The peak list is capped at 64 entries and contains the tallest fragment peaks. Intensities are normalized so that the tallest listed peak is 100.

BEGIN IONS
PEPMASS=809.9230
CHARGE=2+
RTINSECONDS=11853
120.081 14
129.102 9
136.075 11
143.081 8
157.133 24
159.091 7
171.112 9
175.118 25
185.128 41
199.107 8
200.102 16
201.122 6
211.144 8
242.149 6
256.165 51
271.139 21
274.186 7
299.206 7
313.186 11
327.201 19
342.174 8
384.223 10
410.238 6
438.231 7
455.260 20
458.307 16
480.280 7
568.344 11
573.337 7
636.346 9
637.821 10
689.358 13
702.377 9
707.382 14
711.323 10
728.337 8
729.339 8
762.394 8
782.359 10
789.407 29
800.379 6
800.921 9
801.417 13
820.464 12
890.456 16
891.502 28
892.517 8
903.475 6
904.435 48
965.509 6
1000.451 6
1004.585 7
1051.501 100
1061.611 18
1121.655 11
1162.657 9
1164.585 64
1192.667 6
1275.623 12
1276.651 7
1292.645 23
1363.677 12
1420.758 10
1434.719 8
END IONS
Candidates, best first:
1. PTSGNTGIALAFTAAAR (0.90)
Modified residues: none
Calculated mass: 1617.8475 Da
Error: -9.9 ppm
Explained intensity: 27%
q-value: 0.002
Measured neutral mass: 1617.831 Da
Specificity: one end was not made by the enzyme
Residues whose order the peaks leave open: P1-T2, S3-N5, F12-A16
Peak labels: 256.165: internal ALA, 891.502: y9, 175.118: y1, 1061.611: y11, 707.382: y7, 120.081: F immonium, 801.417: precursor-NH3^2, 820.464: y8, 1420.758: y15, 711.323: b8-NH3, 782.359: b9-NH3, 1162.657: y12, 171.112: a2, 800.921: precursor-H2O^2, 636.346: y6, 199.107: b2, 1004.585: y10, 965.509: b11-H2O, 242.149: internal GIA

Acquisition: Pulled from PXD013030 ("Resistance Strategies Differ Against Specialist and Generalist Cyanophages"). Recorded for this sample: organism: Synechococcus; treatment: cyanophage infection. The proteins underwent trypsin digestion. The mass spectrometer used was Q Exactive, with HCD as the fragmentation method.